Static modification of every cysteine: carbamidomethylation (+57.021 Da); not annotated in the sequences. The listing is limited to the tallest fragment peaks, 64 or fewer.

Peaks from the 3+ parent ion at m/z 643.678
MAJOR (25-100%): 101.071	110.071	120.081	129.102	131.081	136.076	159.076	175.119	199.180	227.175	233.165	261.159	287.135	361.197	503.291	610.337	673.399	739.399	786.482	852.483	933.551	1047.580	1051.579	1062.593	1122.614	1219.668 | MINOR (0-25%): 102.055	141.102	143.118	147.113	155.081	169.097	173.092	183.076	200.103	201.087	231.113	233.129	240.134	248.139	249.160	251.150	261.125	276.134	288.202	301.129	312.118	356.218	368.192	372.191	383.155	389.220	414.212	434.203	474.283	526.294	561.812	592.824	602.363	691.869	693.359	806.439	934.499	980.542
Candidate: SAQFLYPAAQLQHLWR
Confidence in the match: 99%
Competing matches: nothing close
Molecular formula: C91H133N25O22
Cleavages seen: 13 of 15
Observed mass: 1928.012 Da
Assigned peaks:
101.071 → Imm-Q
110.071 → Imm-H
120.081 → Imm-F
131.081 → a2
136.076 → Imm-Y
141.102 → internal PA-CO
159.076 → b2
169.097 → internal PA
175.119 → y1
200.103 → internal AQ
233.129 → internal YP-CO
233.165 → internal FL-CO
240.134 → internal PAA
248.139 → internal QF-CO
251.150 → internal HL
261.125 → internal YP
261.159 → internal FL
276.134 → internal QF
287.135 → b3
361.197 → y2
368.192 → internal PAAQ
389.220 → internal QFL
434.203 → b4
474.283 → y3
526.294 → y8++
561.812 → y9++
610.337 → y10++
691.869 → y11++
739.399 → y5
852.483 → y6
980.542 → y7
1051.579 → y8
1122.614 → y9
1219.668 → y10

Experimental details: Sample source (organism): Homo sapiens. Androgen-sensitive VCaP prostate cancer cells were stimulated with the synthetic androgen R1881 and treated with the AR antagonist darolutamide, and profiled by label-free proteomics at two time points. The study compares protein responses with transcript responses to androgen stimulation and AR inhibition. Conditions of this sample: strain: VCaP; material: prostate cancer cell line. The digest was prepared with trypsin. The mass spectrometer used was Q Exactive Plus, with HCD as the fragmentation method.